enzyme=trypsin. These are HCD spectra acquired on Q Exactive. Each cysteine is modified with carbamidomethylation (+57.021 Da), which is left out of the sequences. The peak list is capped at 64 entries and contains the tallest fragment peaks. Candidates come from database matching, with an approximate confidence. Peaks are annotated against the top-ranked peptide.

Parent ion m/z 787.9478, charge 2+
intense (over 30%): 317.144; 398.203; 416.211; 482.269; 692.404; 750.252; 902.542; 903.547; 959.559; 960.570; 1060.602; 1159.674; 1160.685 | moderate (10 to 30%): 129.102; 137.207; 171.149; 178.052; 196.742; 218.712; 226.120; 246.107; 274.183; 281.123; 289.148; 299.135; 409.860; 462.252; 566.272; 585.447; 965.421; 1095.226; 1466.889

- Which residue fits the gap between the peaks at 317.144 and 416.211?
  Difference 99.067, in line with valine (V) (residue mass 99.068).

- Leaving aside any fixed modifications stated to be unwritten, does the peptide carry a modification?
  No, nothing to report.

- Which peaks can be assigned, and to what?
  y4 at 482.269 | y6 +PL at 692.404 | y8 +PI at 902.542 | y9 +G at 959.559 | y10 +T at 1060.602 | y11 +V at 1159.674 | b3 +STG at 246.107 | b4 +A at 317.144 | b5 +V at 416.211 | y1-H2O at 129.102 | b4-H2O at 299.135 | b5-H2O at 398.203 | a4 at 289.148 | y9 iso1 at 960.570 | y11 iso1 at 1160.685

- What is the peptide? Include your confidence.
  STGAVVTGPIPLPTHK
Confidence: 99%
Could also be: none close

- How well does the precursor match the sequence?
  The calculated m/z equals 787.9487; accordingly, the error equals -1.1 ppm.

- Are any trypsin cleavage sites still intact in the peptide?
  No missed sites.

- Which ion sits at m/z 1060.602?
  The peak at m/z 1060.602 is the ion y10, which here means the last 10 residues (TGPIPLPTHK), charge 1+.

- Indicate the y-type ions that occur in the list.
  y4, y6, y8, y9, y10 and y11.